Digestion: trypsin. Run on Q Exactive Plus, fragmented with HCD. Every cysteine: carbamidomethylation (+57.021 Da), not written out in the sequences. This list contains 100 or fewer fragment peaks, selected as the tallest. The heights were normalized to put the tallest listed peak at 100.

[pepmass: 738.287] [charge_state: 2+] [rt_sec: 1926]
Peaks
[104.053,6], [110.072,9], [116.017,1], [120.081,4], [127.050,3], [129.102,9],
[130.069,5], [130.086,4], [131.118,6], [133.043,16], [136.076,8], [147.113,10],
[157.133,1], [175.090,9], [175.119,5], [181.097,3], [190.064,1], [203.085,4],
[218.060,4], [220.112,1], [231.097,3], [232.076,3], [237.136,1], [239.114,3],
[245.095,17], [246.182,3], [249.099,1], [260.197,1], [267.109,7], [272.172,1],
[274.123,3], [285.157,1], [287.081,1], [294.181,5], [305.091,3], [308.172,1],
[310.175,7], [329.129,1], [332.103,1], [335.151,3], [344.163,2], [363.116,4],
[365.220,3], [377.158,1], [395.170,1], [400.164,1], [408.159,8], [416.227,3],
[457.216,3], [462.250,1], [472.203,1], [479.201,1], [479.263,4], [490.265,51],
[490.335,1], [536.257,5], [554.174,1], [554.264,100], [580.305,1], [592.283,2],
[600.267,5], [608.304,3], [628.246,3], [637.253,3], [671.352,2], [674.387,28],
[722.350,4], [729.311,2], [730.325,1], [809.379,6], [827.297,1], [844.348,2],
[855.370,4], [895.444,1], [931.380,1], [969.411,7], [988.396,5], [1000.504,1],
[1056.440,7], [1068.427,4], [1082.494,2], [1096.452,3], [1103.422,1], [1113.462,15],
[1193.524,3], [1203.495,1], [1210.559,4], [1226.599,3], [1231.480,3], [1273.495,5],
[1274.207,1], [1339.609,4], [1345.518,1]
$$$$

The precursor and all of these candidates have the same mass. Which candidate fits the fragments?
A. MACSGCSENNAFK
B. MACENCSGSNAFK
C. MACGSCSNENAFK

C, that is, MACGSCSNENAFK.

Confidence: 0.99
Peak labels:
mz,ion
133.043,Imm-C(cam)
1113.462,y10+
147.113,y1+
175.090,a2+
129.102,y1-H2O+
1056.440,y9+
969.411,y8+
809.379,y7+
104.053,Imm-M
294.181,y2+
1273.495,y11+
363.116,b3+
130.086,y1-NH3+
120.081,Imm-F
203.085,b2+
479.263,y4+
722.350,y6+
365.220,y3+
608.304,y5+
305.091,CGS internal
637.253,y11++
628.246,y11-H2O++
287.081,CGS-H2O internal